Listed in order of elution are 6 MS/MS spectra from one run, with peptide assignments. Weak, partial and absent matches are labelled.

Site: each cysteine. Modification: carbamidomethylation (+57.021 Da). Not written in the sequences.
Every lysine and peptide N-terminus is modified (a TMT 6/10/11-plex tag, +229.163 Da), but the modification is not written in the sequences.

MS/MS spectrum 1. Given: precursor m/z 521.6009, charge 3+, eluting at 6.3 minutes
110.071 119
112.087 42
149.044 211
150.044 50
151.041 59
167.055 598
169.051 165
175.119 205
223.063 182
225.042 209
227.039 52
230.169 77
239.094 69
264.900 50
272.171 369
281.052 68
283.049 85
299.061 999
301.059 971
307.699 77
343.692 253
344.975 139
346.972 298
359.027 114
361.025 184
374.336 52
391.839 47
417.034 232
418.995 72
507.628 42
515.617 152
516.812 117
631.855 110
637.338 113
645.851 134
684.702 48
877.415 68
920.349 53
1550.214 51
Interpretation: unassigned

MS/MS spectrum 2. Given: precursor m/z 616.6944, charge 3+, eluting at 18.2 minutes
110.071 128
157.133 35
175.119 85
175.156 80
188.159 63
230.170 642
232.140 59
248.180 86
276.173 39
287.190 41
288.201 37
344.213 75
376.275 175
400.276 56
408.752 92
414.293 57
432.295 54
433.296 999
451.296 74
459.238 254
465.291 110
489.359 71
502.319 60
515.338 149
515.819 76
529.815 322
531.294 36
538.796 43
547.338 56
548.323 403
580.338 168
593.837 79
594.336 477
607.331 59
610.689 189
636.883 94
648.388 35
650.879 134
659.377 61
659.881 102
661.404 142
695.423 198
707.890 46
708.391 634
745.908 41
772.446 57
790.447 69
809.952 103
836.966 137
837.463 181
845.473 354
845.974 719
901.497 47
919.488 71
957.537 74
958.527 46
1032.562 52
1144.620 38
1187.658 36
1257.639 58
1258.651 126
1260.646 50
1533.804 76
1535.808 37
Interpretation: none found

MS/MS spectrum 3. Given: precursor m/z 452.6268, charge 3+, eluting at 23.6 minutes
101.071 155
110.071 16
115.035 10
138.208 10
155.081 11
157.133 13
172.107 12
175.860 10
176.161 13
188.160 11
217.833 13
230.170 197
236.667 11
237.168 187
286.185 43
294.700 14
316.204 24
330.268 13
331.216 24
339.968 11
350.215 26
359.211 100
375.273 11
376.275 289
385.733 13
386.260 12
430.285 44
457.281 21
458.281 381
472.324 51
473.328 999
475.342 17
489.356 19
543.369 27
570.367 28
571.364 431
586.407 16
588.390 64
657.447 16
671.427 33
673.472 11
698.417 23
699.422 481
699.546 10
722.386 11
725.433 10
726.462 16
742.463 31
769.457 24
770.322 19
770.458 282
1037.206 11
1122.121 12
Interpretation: LDLAQLPK - 0.25; else LDALQLPK - 0.15
Two adjacent residues could be the other way round.
Fragment annotation (first sequence): imm. Q (101.071); tag ion (230.170); y2²⁺ (237.168); y1 (376.275); a2 (430.285); b2 (458.281); y2 (473.328); a3 (543.369); b3 (571.364); y3 (586.407); a5 (742.463); b5 (770.458)

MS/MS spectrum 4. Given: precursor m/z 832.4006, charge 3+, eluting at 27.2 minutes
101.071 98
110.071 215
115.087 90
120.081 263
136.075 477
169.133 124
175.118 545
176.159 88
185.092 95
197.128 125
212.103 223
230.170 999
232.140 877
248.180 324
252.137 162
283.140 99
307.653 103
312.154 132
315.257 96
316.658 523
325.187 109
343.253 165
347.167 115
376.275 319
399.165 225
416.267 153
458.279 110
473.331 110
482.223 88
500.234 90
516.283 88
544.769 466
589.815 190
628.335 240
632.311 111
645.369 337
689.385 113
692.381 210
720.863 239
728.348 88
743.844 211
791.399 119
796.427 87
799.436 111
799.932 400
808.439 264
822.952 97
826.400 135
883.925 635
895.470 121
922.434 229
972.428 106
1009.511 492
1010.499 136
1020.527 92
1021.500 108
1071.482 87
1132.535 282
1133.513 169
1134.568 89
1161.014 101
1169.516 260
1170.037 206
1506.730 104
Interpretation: SVTGAYSNPWDVLEDERDGR - 0.90
Precursor error: -5.1 ppm | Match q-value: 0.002 | Protein: Claudin 23 (CLDN23, A0A1D5PZV7) | Position in protein: 202-221
Fragment annotation: imm. Y (136.075); y1 (175.118); NP internal (212.103); tag ion (230.170); y2 (232.140); y4²⁺ (252.137); y5-H2O²⁺ (307.653); y5²⁺ (316.658); y3 (347.167); PWD internal (399.165); b2 (416.267); y9²⁺ (544.769); y5 (632.311); b5 (645.369); y12²⁺ (743.844); b6 (808.439); precursor-H2O³⁺ (826.400); b7 (895.470); y8-NH3 (972.428); b8 (1009.511); b18²⁺ (1132.535); b12 (1506.730)

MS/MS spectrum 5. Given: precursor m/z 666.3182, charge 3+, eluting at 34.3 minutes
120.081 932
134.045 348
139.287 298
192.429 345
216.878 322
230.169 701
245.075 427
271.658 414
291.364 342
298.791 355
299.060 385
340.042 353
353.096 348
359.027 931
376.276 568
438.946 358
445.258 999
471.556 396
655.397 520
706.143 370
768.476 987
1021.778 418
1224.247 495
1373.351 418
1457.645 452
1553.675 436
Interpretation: TNPLLFLCSTNEDED - 0.80
Fragment annotation: imm. F (120.081); y1 (134.045); tag ion (230.169); y2-H2O (245.075); b2 (445.258); b4 (655.397); b5 (768.476)

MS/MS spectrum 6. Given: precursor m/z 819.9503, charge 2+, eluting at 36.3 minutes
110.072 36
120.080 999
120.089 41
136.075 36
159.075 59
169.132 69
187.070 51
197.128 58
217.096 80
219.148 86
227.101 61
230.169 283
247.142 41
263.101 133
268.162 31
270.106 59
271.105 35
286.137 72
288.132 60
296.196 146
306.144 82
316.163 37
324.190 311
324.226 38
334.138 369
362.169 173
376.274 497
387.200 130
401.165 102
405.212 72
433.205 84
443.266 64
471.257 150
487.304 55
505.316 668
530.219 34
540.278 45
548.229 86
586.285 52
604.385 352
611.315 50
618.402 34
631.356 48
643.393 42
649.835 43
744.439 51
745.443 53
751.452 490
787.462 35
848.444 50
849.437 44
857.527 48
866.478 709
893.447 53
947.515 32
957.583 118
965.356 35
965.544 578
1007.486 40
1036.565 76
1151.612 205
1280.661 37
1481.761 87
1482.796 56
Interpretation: no reliable match

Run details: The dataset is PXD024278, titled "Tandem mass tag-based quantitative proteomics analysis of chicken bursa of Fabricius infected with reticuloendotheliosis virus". Organism(s): Gallus gallus. Sample conditions: strain: specific-pathogen-free chicken; material: bursa of Fabricius; fraction: 5. Digestion protease: trypsin. Acquisition: HCD on Q Exactive Plus.